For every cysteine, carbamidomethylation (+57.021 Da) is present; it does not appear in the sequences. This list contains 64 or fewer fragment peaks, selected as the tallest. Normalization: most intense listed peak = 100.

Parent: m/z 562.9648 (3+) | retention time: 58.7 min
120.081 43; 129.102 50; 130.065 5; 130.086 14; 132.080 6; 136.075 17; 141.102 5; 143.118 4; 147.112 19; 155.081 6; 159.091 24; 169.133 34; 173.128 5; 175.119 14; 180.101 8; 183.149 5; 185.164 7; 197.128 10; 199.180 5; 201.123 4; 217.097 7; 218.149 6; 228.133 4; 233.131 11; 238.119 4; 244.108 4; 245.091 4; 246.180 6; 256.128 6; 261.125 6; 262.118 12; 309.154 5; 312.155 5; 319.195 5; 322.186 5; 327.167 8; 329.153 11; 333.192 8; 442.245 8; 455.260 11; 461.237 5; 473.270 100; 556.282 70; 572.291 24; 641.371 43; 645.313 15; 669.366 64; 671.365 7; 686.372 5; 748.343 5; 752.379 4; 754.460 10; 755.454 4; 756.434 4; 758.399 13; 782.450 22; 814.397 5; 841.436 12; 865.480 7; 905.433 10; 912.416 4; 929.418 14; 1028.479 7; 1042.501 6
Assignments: 147.112: y1 +K; 218.149: y2 +A; 319.195: y3 +T; 473.270: y5 +PG; 645.313: y7 +GD; 758.399: y8 +L; 905.433: y9 +M(ox); 329.153: b3 +RGD; 442.245: b4 +I; 556.282: b5 +N; 669.366: b6 +L; 782.450: b7 +L; 129.102: y1-H2O; 130.086: y1-NH3; 201.123: y2-NH3; 180.101: y4-NH3^2; 455.260: y5-H2O; 228.133: y5-H2O^2; 841.436: y9-CH4SO; 671.365: y13-NH3^2; 641.371: a6; 155.081: PG internal; 233.131: LM(ox)-CO internal; 238.119: PGT-H2O internal; 256.128: PGT internal; 261.125: LM(ox) internal; 327.167: PGTA internal
Top hit: RGDINLLM(ox)LGDPGTAK
Probability: 0.99
Molecular formula: C71H123N21O24S | Calculated monoisotopic mass: 1685.8771 Da | From protein: DNA replication licensing factor MCM5 (Mcm5, P49718) | Residues: 372-387 | Precursor neutral mass: 1685.873 Da | Order not fixed by the main ion series: R1-D3, G10-D11, P12-G13

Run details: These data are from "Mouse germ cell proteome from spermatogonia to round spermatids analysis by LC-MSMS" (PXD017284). The sample was taken from Mus musculus. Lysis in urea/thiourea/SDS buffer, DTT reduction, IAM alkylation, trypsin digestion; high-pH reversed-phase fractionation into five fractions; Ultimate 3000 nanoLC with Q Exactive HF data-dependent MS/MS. Recorded for this sample: material: male germ cells; fraction: fraction 4. The peptides result from digestion with trypsin. The measurements used Q Exactive HF as the mass spectrometer and HCD for fragmentation.